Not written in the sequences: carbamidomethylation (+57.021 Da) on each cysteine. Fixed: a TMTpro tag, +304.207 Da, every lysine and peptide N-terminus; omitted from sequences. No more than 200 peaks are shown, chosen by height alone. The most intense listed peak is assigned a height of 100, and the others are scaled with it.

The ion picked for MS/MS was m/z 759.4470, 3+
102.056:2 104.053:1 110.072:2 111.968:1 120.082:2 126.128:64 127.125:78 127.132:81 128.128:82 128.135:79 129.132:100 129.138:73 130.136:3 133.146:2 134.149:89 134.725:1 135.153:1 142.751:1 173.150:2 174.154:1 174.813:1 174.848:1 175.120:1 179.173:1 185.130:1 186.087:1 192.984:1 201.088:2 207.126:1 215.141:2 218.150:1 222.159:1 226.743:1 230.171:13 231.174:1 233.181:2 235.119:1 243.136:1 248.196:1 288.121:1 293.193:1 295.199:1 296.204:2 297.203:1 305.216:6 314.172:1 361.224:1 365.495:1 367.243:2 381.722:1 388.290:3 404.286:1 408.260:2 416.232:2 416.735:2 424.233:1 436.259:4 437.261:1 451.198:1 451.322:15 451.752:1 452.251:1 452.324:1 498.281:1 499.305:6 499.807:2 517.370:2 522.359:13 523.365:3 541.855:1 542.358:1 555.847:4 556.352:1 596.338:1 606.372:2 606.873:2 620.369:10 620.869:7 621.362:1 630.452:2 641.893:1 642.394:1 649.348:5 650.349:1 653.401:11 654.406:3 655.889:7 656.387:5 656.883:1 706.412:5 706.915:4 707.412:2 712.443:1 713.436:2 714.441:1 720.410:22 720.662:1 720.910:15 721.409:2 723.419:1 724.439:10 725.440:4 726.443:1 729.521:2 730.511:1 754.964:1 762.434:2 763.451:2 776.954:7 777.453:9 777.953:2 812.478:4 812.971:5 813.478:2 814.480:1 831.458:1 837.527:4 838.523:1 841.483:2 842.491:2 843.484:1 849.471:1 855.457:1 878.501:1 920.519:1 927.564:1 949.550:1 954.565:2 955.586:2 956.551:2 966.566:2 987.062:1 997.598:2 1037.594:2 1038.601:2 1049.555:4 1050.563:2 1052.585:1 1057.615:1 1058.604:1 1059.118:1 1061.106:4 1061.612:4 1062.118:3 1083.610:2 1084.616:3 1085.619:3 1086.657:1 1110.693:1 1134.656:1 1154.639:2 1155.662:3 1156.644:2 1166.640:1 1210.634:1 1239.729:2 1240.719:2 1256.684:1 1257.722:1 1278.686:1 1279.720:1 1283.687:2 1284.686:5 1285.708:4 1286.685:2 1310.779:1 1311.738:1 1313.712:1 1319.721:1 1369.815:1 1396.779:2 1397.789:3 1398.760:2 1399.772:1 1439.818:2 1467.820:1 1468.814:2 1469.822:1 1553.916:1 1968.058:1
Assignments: immonium E at 102.056 | immonium M at 104.053 | reporter at 126.128 | reporter at 127.125 | reporter at 127.132 | reporter at 128.128 | reporter at 128.135 | reporter at 129.132 | reporter at 129.138 | reporter at 130.136 | reporter at 133.146 | reporter at 134.149 | reporter at 135.153 | LA internal at 185.130 | EA internal at 201.088 | EL-CO internal at 215.141 | EL internal at 243.136 | whole tag at 305.216 | LEA internal at 314.172 | a1 at 408.260 | b1 at 436.259 | b1 iso1 at 437.261 | y1 at 451.322 | y1 iso1 at 452.324 | b3 2+ at 499.305 | b3 2+ iso1 at 499.807 | y2 at 522.359 | y2 iso1 at 523.365 | b4 2+ at 555.847 | b4 2+ iso1 at 556.352 | b5 2+ at 620.369 | b5 2+ iso1 at 620.869 | y3 at 653.401 | y3 iso1 at 654.406 | b6 2+ at 655.889 | b6 2+ iso1 at 656.387 | b6 2+ iso2 at 656.883 | b7 2+ at 720.410 | b7 2+ iso1 at 720.910 | b7 2+ iso2 at 721.409 | y4 at 724.439 | y4 iso1 at 725.440 | y4 iso2 at 726.443 | b8 2+ at 776.954 | b8 2+ iso1 at 777.453 | b8 2+ iso2 at 777.953 | b9 2+ at 812.478 | y5 at 837.527 | y5 iso1 at 838.523 | y6-NH3 at 949.550 | y6 at 966.566 | b3 at 997.598 | y7 at 1037.594 | y7 iso1 at 1038.601 | b4 at 1110.693 | y8 at 1166.640 | b5 at 1239.729 | y9 at 1279.720 | b6 at 1310.779 | b7 at 1439.818
Sequence: MKELEAELAMAK, almost certain, 99%
Modifications: only the fixed ones | Calculated mass: 2275.3101 Da | Matched intensity: 81% | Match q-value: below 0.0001 | Measured neutral mass: 2275.319 Da

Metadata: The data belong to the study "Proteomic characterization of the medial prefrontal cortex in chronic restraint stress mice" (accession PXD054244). Sample from Mus musculus. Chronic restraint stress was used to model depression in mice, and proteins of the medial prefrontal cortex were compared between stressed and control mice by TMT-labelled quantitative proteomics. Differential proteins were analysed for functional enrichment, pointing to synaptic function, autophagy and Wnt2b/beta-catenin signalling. The sample: material: medial prefrontal cortex. Proteolysis: trypsin. MS instrument: Orbitrap Fusion Lumos.